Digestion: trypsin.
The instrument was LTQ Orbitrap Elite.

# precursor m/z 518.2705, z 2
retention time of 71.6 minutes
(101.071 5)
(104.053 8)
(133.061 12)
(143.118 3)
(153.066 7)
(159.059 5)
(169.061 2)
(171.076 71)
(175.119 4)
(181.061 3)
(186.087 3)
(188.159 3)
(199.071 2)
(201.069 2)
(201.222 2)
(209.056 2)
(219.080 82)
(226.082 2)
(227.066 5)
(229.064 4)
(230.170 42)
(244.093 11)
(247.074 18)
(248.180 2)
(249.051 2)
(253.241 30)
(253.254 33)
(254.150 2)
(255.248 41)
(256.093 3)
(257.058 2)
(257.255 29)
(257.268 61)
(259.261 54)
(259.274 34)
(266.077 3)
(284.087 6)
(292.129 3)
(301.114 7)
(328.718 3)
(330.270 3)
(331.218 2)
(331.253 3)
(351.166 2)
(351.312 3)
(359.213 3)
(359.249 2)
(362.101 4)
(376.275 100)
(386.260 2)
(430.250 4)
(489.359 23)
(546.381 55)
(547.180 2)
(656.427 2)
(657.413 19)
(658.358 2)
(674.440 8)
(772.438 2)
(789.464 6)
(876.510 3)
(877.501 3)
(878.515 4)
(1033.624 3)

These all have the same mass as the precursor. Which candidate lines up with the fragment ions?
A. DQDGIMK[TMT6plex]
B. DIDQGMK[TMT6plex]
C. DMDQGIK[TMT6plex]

Best fit: C
Matched b and y fragment ions: 2 for A, 1 for B and 8 for C.

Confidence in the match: confident
Annotated peaks: 101.071: imm. Q | 104.053: imm. M | 219.080: a2 | 229.064: b2-H2O | 230.170: whole tag | 247.074: b2 | 301.114: int(DQG) | 359.249: y1-NH3 | 362.101: b3 | 376.275: y1 | 489.359: y2 | 546.381: y3 | 547.180: b5 | 656.427: y4-H2O | 657.413: y4-NH3 | 674.440: y4 | 772.438: y5-NH3 | 789.464: y5